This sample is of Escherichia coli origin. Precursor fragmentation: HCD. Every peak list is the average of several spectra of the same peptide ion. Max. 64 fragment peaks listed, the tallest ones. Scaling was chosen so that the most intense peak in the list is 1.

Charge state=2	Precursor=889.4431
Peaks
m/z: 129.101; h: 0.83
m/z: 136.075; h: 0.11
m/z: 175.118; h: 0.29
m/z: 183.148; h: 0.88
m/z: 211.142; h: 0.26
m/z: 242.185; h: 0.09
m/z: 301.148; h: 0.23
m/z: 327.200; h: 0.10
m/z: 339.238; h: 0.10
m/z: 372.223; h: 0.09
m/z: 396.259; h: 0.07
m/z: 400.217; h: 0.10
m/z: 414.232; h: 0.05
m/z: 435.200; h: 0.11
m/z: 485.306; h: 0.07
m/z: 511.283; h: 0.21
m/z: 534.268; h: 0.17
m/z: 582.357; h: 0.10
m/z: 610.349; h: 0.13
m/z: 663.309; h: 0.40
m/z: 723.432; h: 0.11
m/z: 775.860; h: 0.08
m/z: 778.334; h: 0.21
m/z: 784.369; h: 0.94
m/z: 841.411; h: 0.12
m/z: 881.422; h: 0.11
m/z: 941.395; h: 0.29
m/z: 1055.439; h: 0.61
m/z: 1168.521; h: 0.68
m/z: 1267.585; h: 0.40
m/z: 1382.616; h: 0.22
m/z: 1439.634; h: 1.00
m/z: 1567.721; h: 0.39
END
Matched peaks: 175.118 y1, 435.200 y3, 534.268 y4, 663.309 y5, 778.334 y6, 941.395 y7, 1055.439 y8, 1168.521 y9, 1267.585 y10, 1382.616 y11, 1439.634 y12, 1567.721 y13, 784.369 y13^2, 211.142 b2, 339.238 b3, 396.259 b4, 511.283 b5, 610.349 b6, 723.432 b7, 775.860 y13-17^2, 183.148 a2, 582.357 a6, 242.185 internal IK, 301.148 internal KGD, 327.200 internal VLN, 400.217 internal KGDV, 414.232 internal IKGD, 136.075 Imm-Y
Candidate: PIKGDVLNYDEVMER
Est. probability: 99%
Theoretical neutral mass: 1776.8716 Da; Protein match: Formate acetyltransferase 1 (pflB, P09373); Location: 465-479; Species: Escherichia coli; Residues whose order the peaks leave open: P1-I2, M13-E14